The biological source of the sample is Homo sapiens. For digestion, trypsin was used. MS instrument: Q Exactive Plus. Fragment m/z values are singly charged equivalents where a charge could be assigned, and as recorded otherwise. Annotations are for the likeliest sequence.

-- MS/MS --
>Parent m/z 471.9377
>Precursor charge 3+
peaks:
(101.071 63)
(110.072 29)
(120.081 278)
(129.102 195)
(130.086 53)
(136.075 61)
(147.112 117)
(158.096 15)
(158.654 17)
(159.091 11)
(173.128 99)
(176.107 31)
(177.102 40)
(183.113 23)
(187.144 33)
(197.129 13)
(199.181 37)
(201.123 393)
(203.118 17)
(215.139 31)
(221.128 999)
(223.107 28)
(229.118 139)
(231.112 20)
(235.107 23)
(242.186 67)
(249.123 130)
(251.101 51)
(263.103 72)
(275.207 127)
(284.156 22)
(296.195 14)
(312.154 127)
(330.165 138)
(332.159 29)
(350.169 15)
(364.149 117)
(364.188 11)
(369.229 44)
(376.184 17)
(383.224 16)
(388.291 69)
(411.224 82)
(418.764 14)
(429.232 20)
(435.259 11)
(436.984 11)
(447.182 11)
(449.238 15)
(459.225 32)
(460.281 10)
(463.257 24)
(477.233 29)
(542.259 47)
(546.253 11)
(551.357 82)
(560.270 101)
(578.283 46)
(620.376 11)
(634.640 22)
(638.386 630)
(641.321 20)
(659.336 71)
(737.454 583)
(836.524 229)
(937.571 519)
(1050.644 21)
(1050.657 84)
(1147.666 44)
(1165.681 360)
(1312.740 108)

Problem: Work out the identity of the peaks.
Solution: immonium F 120.081, y1-H2O 129.102, y1-NH3 130.086, immonium Y 136.075, y1 147.112, int. TV-CO 173.128, int. TV-H2O 183.113, int. LT-CO 187.144, int. LT-H2O 197.129, int. TV 201.123, int. LT 215.139, a2 221.128, int. SY-CO 223.107, int. DL 229.118, b2-H2O 231.112, int. FD-CO 235.107, int. LK 242.186, b2 249.123, int. SY 251.101, int. FD 263.103, y2 275.207, int. DLT-H2O 312.154, int. DLT 330.165, int. VSY-H2O 332.159, int. VSY 350.169, b3 364.149, int. SYL 364.188, y6++ 369.229, int. FDL 376.184, y3 388.291, y7++ 418.764, int. DLTV 429.232, a4 449.238, b4-H2O 459.225, y8-H2O++ 460.281, int. VSYL 463.257, b4 477.233, y4 551.357, b5-H2O 560.270, b5 578.283, y5-H2O 620.376, y5 638.386, b6-H2O 659.336, y6 737.454, y7 836.524, y8 937.571, y9 1050.657, y10-H2O 1147.666, y10 1165.681, y11 1312.740

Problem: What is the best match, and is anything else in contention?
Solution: TFDLTVVSYLKK (99%)

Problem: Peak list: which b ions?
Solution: b2, b3, b4 and b5.

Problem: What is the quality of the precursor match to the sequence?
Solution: The m/z should be 471.9378 in theory, so the error is -0.2 ppm.

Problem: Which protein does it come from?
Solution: Intermembrane lipid transfer protein VPS13C (VPS13C, Q709C8), residues 950 to 961.

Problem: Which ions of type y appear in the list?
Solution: y1, y2, y3, y4, y5, y6, y7, y8, y9, y10 and y11.